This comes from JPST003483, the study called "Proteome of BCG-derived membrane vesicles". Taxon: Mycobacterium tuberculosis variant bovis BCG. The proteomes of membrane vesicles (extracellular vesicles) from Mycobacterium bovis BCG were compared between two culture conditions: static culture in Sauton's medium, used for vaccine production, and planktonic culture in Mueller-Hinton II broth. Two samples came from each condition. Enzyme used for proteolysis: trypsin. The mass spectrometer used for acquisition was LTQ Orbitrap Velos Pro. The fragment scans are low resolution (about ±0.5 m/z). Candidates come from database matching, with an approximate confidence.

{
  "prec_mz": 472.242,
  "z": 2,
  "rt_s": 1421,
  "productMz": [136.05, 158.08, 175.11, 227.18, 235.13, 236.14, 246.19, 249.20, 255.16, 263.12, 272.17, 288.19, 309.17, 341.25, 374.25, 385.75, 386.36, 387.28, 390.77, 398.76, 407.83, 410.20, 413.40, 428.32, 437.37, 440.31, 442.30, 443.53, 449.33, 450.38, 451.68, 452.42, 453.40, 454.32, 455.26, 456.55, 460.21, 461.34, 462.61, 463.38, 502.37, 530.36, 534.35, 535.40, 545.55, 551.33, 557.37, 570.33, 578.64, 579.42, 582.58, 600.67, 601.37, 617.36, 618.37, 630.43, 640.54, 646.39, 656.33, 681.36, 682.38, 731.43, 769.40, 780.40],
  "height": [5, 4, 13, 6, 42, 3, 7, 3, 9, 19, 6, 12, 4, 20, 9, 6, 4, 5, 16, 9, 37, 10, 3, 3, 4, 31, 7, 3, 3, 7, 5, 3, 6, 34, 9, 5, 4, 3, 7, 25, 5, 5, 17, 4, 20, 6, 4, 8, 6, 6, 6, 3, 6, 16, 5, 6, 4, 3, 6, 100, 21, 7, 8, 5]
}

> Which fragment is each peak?
* 175.11 = y1
* 288.19 = y2
* 387.28 = y3
* 534.35 = y4
* 681.36 = y5
* 341.25 = y5^2
* 780.40 = y6
* 390.77 = y6^2
* 263.12 = b2
* 410.20 = b3
* 557.37 = b4
* 656.33 = b5
* 769.40 = b6
* 158.08 = y1-17
* 235.13 = a2
* 463.38 = precursor-18^2
* 535.40 = y4 isotope
* 682.38 = y5 isotope

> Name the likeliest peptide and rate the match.
YVM(ox)M(ox)VLR
ID confidence: high
Next best: n/a

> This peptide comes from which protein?
Decaprenylphosphoryl-2-keto-beta-D-erythro-pentose reductase (dprE2, P9WGS9), residues 236 to 242.

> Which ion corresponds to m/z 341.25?
It is y5^2 at m/z 341.25: the last 5 residues (MMVLR), charge 2+.

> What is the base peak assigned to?
m/z 681.36 represents y5, namely the last 5 residues (MMVLR), charge 1+.